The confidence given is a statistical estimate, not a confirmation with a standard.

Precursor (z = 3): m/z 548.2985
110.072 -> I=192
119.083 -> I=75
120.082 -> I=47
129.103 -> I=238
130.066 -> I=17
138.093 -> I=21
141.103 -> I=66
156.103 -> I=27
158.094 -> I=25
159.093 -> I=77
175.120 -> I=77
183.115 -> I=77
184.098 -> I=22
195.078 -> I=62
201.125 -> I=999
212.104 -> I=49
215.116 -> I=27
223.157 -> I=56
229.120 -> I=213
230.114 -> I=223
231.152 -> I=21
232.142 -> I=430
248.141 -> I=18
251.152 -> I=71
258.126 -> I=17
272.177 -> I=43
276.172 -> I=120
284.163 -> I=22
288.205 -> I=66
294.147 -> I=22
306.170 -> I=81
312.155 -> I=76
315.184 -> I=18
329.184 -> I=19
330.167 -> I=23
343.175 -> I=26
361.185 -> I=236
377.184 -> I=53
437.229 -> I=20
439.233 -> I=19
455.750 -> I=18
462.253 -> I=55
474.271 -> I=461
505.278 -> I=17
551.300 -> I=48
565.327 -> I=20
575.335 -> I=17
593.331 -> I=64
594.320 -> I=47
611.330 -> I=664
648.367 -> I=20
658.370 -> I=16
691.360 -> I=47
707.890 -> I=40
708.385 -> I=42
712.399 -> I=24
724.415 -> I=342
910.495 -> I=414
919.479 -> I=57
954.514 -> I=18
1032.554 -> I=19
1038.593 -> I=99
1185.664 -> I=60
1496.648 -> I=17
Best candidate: DLTQFKWIHIEGR
Certainty: 0.99
Calculated monoisotopic mass: 1641.8627 Da; Mass error: +6.7 ppm; Cleavages seen: 11 of 12; From protein: Ketohexokinase (KHK, P50053); Position in protein: 129-141; Taxon: Homo sapiens; Order not fixed by the main ion series: D1-L2
Peaks accounted for: 201.125 = a(2) | 611.330 = y(5) | 474.271 = y(4) | 232.142 = y(2) | 910.495 = y(7) | 724.415 = y(6) | 361.185 = y(3) | 230.114 = TQ internal | 229.120 = b(2) | 110.072 = immonium H | 276.172 = FK internal | 1038.593 = y(8) | 306.170 = y(5) 2+ | 159.093 = immonium W | 175.120 = y(1) | 312.155 = b(3)-H2O | 251.152 = IH internal | 593.331 = y(9) 2+ | 1185.664 = y(9) | 919.479 = b(7) | 223.157 = IH-CO internal | 462.253 = FKW internal | 377.184 = TQF internal | 212.104 = TQ-H2O internal | 120.082 = immonium F | 707.890 = y(11) 2+ | 215.116 = y(2)-NH3 | 343.175 = y(3)-H2O | 158.094 = y(1)-NH3 | 330.167 = b(3) | 437.229 = WIH internal | 565.327 = KWIH internal | 1032.554 = b(8) | 315.184 = KW internal | 455.750 = y(7) 2+ | 575.335 = FKWI internal | 505.278 = TQFK internal

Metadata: Taxon: Homo sapiens. For these spectra the fragmentation method was HCD.